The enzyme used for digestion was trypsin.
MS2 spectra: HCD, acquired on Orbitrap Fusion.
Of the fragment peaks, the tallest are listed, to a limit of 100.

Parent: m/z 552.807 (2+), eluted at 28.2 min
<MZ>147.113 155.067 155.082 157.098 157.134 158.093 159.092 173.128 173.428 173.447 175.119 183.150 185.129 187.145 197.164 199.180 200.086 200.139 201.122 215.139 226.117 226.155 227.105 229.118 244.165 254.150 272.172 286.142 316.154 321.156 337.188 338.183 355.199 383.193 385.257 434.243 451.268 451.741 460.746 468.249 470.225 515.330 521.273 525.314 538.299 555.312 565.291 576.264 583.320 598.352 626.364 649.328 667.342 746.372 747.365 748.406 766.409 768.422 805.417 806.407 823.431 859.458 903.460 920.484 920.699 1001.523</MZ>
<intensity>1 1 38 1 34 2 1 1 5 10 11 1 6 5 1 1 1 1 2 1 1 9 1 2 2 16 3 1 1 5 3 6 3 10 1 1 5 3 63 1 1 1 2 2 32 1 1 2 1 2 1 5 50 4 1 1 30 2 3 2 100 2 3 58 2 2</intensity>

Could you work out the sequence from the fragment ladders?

The precursor has m/z 552.807 and charge 2+, which gives a neutral mass of 1103.599 Da.

y series, reading in from the C-terminus, initial value water plus a proton (19.018):
y1 175.119: +156.101 = R
y2 338.183: +163.064 = Y
y3 451.268: +113.085 = L/I
y4 538.299: +87.031 = S
y5 667.342: +129.043 = E
y6 766.409: +99.067 = V
y7 823.431: +57.022 = G
y8 920.484: +97.053 = P
Intact peptide (MH+) less the final y ion: 184.12 = a gap, perhaps A + L/I

Together the steps give <184.12>PGVESLYR, with each open stretch written as its mass. L stands for leucine or isoleucine, which have the same mass.

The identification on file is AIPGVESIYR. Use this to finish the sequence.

184.12: AI, 184.121 by calculation
Peptide mass: 1103.598 Da (calculated).

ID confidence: very high, 99%
Identified fragments:
175.12,y1
338.18,y2
451.27,y3
538.30,y4
667.34,y5
766.41,y6
823.43,y7
920.48,y8
460.75,y8^2
185.13,b2
158.09,y1-NH3
321.16,y2-NH3
434.24,y3-NH3
521.27,y4-NH3
649.33,y5-H2O
748.41,y6-H2O
805.42,y7-H2O
806.41,y7-NH3
903.46,y8-NH3
451.74,y8-H2O^2
157.13,a2
155.08,int PG
157.10,int GV
173.13,int SI-CO
201.12,int SI
229.12,int VE
254.15,int PGV
286.14,int GVE
383.19,int PGVE
470.23,int PGVES